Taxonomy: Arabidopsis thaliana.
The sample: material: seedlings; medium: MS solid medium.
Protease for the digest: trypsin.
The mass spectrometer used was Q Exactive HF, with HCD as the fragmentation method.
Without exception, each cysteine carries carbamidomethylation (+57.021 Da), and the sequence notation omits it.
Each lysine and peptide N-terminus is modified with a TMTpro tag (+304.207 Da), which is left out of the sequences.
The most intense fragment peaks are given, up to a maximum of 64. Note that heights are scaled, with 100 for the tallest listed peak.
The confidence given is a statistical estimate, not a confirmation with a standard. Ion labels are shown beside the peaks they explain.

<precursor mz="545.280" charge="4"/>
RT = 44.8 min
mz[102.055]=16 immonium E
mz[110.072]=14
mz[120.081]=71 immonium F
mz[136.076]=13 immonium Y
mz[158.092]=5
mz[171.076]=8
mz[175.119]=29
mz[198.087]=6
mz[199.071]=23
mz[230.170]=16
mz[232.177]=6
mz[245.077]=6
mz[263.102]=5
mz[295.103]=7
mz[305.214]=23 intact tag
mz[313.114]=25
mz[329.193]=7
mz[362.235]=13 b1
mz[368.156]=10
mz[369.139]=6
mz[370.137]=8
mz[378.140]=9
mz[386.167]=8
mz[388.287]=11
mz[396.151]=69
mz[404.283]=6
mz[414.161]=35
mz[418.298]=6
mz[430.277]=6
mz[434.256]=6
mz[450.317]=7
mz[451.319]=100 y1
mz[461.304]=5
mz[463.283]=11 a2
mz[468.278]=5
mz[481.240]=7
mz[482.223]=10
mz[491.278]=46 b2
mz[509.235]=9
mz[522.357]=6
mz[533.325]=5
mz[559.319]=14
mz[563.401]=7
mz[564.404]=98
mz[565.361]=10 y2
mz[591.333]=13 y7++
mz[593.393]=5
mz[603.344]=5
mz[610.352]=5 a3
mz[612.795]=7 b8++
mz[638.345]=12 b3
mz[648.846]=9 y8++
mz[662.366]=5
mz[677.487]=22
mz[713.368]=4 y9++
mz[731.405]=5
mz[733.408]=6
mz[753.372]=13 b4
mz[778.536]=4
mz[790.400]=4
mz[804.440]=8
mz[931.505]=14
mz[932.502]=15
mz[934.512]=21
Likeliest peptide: GEFDEDARYPENK
How sure: 99%
Modifications: only the fixed ones
Protein match: Vacuolar protein sorting-associated protein 29 (VPS29, Q9STT2)
Location: 62-74
Observed mass: 2177.091 Da
Order not fixed by the main ion series: A7-R8, Y9-E11